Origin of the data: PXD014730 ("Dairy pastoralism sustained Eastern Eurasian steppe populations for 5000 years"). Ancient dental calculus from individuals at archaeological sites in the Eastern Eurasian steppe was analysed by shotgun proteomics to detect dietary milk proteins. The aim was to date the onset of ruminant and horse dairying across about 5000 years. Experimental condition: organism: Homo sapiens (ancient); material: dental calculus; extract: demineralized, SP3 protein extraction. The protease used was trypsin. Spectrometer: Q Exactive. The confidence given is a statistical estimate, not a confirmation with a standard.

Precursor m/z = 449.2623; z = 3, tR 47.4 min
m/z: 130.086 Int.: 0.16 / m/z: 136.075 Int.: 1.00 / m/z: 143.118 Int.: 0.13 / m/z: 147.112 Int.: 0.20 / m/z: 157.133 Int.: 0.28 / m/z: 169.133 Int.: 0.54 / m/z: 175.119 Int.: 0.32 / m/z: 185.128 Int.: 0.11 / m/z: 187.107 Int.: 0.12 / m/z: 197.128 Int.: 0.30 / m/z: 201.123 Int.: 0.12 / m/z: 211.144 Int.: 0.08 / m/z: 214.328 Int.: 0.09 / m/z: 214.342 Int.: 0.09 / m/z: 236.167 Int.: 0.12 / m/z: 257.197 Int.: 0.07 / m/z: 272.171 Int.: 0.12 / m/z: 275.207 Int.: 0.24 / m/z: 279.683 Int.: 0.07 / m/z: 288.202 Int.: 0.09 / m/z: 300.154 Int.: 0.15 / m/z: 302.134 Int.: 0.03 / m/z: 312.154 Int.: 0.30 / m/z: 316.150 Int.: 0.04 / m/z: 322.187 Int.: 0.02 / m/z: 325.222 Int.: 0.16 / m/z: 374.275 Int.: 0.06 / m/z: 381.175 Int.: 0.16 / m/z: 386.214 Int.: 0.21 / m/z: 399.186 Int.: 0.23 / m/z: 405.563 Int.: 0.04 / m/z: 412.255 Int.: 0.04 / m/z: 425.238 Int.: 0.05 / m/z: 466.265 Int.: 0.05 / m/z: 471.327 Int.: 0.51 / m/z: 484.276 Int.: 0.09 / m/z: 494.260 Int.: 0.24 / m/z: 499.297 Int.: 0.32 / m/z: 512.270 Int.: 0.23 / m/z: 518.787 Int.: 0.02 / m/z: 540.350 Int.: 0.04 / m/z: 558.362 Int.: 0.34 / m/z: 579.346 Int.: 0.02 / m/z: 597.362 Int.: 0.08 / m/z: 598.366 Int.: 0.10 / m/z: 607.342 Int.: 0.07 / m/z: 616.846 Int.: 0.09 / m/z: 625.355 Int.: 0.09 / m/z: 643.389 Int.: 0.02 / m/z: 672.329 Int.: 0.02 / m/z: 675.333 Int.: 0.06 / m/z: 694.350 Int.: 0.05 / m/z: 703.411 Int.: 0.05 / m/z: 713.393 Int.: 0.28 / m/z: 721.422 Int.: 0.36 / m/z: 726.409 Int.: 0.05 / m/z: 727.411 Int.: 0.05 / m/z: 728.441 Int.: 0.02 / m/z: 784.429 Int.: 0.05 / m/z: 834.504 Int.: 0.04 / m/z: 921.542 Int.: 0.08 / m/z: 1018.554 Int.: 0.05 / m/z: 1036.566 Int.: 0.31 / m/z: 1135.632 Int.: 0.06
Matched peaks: 136.075 = Imm-Y, 169.133 = internal-PV-CO, 471.327 = y4, 721.422 = y6, 558.362 = y5, 1036.566 = y9, 197.128 = internal-PV, 312.154 = internal-PVD, 494.260 = b5-H2O, 275.207 = y2, 399.186 = internal-PVDS, 512.270 = b5, 147.112 = y1, 325.222 = internal-PVK, 130.086 = y1-NH3, 236.167 = y4++, 201.123 = internal-SI, 625.355 = b6, 616.846 = y11++, 484.276 = a5, 921.542 = y8, 597.362 = a6, 211.144 = b2, 607.342 = b6-H2O, 279.683 = y5++, 257.197 = y2-H2O, 374.275 = y3, 675.333 = internal-PVDSIY, 1135.632 = y10, 1018.554 = y9-H2O, 425.238 = b4, 703.411 = y6-H2O, 412.255 = internal-SPVK, 540.350 = y5-H2O, 316.150 = internal-DSI, 834.504 = y7, 302.134 = internal-VDS, 518.787 = y9++
Top hit: IPVDSIYSPVKK (prob. 0.99)
Modified residues: none; Chemical formula: C63H104N14O18; Calculated monoisotopic mass: 1344.7653 Da; Mass error: -0.2 ppm; Explained intensity: 69%; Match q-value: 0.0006; Residues the ladder does not order: none